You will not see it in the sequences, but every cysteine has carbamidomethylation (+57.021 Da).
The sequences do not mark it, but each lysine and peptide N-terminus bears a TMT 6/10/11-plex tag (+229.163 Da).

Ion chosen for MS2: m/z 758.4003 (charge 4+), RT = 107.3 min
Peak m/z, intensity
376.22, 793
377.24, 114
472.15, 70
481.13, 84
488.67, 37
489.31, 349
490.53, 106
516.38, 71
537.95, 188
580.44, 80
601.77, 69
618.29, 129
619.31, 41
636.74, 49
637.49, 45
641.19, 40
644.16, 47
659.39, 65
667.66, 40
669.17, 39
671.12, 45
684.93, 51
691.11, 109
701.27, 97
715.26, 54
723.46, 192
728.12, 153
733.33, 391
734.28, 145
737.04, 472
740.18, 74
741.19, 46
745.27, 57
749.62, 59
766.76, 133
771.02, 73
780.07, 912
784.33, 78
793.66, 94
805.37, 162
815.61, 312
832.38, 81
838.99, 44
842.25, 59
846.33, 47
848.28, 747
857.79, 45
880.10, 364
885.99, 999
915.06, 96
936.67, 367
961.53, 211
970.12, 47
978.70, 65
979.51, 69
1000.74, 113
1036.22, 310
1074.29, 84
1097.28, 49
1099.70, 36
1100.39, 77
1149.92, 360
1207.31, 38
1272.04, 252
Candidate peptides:
#1 LDGETTDLQDQIAELQAQVDELK (prob. 0.99)
Formula: C124[13C]8H218N30[15N]2O48; Calculated monoisotopic mass: 3029.5810 Da; Precursor mass error: -2.9 ppm; Backbone bonds with an ion: 18 of 22; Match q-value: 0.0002; Protein: Myosin-10 (Myh10, Q61879); Protein positions: 1060-1082; Species: Mus musculus; Stretches of unproven order: L1-E4, D10-Q11
Ions assigned: {"y1": 376.22, "y2": 489.31, "y3": 618.29, "y4": 733.33, "y5": 832.38, "y7 2+": 516.38, "y8 2+": 580.44, "y10 2+": 701.27, "y11 2+": 737.04, "y12 2+": 793.66, "y14 2+": 915.06, "b4": 644.16, "b5": 745.27, "b6": 846.33, "b7": 961.53, "b8": 1074.29, "b8 2+": 537.95, "b11 2+": 723.46, "b12 2+": 780.07, "b13 2+": 815.61, "b14 2+": 880.10, "b15 2+": 936.67, "b16 2+": 1000.74, "b17 2+": 1036.22, "b19 2+": 1149.92, "b20 2+": 1207.31, "b21 2+": 1272.04, "b12-H2O 2+": 771.02, "y6 2+ or b7 2+": 481.13, "y1 isotope": 377.24, "y3 isotope": 619.31, "y4 isotope": 734.28}

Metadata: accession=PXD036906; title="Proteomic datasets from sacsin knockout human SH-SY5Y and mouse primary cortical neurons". The specimen is from Mus musculus. The digesting enzyme was trypsin. Fragmentation type: CID. Fragment tolerance: 0.5 m/z.